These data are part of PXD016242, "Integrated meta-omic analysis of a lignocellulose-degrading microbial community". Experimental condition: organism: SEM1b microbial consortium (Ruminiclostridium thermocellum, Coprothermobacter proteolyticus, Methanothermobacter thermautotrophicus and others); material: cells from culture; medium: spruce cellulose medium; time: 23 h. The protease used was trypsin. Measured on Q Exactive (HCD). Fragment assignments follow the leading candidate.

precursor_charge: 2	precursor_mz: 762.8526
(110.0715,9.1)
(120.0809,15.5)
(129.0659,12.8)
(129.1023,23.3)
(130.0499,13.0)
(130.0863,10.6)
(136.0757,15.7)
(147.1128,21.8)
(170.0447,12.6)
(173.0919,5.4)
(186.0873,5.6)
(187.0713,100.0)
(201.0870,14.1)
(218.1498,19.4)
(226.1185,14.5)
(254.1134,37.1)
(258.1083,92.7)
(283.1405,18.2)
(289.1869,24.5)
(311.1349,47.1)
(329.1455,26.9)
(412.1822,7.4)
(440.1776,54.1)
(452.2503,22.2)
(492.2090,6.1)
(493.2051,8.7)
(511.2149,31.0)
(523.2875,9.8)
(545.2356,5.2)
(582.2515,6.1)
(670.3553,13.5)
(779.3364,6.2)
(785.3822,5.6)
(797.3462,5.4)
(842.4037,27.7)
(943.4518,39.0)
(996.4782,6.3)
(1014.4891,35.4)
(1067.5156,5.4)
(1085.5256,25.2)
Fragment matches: y1 +K 147.11 | y2 +A 218.15 | y3 +A 289.19 | y4 +Y 452.25 | y5 +A 523.29 | y6 +F 670.36 | y7 +D 785.38 | y8 +G 842.40 | y9 +T 943.45 | y10 +A 1014.49 | y11 +A 1085.53 | b3 +(pyro)-QAA 254.11 | b4 +G 311.13 | b5 +E 440.18 | b6 +A 511.21 | b7 +A 582.25 | y1-H2O 129.10 | y1-NH3 130.09 | y10-H2O 996.48 | y11-H2O 1067.52 | b6-H2O 493.21 | a3 226.12 | a4 283.14 | a5 412.18 | AG internal 129.07 | AT internal 173.09 | GE internal 187.07 | EA internal 201.09 | AGE internal 258.11 | AAGE internal 329.15 | imm(F) 120.08 | imm(Y) 136.08
Peptide call: (pyro)-QAAGEAATGDFAYAAK [secure]
Molecular formula: C67H97N17O24 | Theoretical neutral mass: 1523.6892 Da | Organism: Methanothermobacter thermautotrophicus | Neutral mass: 1523.691 Da